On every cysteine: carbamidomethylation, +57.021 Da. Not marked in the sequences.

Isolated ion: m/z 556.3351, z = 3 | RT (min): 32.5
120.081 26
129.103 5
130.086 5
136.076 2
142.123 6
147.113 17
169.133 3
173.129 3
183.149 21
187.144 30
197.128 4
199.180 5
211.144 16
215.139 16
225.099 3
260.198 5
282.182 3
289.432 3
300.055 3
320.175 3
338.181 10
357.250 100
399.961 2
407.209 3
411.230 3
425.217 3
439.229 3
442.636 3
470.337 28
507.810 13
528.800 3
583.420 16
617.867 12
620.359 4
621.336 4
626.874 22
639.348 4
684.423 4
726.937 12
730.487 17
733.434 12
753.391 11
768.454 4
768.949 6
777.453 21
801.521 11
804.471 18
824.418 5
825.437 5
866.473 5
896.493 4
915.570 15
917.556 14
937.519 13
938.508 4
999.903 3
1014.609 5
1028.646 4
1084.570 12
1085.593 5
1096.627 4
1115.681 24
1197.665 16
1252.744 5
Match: ITSLHSLNAFLLPIK, firm, 99%
Precursor error: +1.0 ppm
Matched intensity: 77%
Protein match: GMP synthase [glutamine-hydrolyzing] (GMPS, P49915)
Protein positions: 501-515
Labelled peaks: 120.081 immonium F; 129.103 y1-H2O; 130.086 y1-NH3; 147.113 y1; 183.149 LP-CO internal; 187.144 a2; 197.128 b2-H2O; 211.144 LP internal; 215.139 b2; 225.099 HS internal; 260.198 y2; 320.175 b6^2; 338.181 SLH internal; 357.250 y3; 425.217 SLHS internal; 439.229 TSLH internal; 470.337 y4; 583.420 y5; 617.867 y11-H2O^2; 621.336 b6-H2O; 626.874 y11^2; 639.348 b6; 726.937 y13^2; 730.487 y6; 768.454 y14-H2O^2; 768.949 y14-NH3^2; 777.453 y14^2; 801.521 y7; 866.473 b8; 915.570 y8; 937.519 b9; 1028.646 y9; 1084.570 b10; 1115.681 y10; 1197.665 b11; 1252.744 y11

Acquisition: Source species: Homo sapiens. Conditions of this sample: run type: fraction series; strain: Hep3B; material: cells; health: hepatocellular carcinoma; method: Q Exactive, data-dependent LC-MS/MS; fraction: fraction 23. Fragmentation mode: HCD.